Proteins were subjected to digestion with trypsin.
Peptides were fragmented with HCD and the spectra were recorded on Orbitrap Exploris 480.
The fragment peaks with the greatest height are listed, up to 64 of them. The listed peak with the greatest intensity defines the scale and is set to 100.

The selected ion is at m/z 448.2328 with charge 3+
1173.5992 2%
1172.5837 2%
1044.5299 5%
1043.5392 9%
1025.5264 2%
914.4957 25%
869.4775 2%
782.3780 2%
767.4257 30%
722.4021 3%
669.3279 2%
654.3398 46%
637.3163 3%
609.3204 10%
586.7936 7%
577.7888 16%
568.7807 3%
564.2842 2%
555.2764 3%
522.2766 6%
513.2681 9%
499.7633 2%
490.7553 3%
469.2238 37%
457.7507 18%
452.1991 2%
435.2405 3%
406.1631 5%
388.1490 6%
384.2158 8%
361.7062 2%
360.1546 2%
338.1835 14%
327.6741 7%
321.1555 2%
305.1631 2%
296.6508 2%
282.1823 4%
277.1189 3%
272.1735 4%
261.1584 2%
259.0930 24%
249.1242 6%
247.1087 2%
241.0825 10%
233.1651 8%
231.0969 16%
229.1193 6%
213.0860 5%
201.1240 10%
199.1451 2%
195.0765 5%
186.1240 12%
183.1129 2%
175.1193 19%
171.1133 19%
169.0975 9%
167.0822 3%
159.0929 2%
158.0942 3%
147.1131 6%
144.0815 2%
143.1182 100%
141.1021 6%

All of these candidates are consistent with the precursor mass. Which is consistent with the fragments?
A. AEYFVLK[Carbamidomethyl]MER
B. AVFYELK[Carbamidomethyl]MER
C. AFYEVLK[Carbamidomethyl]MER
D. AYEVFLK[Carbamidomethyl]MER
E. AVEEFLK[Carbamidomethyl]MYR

(E)

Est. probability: 0.90
Ions assigned: a2 143.1182, y4 654.3398, y3 469.2238, y5 767.4257, y6 914.4957, int(EE) 259.0930, y1 175.1193, b2 171.1133, y6++ 457.7507, int(EE-CO) 231.0969, y8-H2O++ 577.7888, y2 338.1835, int(EE-H2O) 241.0825, int(VE-CO) 201.1240, y7 1043.5392, y7-H2O++ 513.2681, y5++ 384.2158, int(FL-CO) 233.1651, y4++ 327.6741, y8++ 586.7936, int(VE) 229.1193, int(EEF-H2O) 388.1490, y7++ 522.2766, int(EF-CO) 249.1242, int(EEF) 406.1631, y4-NH3 637.3163, y1-NH3 158.0942, int(EF) 277.1189, y2-NH3 321.1555, int(FL) 261.1584, y3-NH3 452.1991, y7-H2O 1025.5264, y8 1172.5837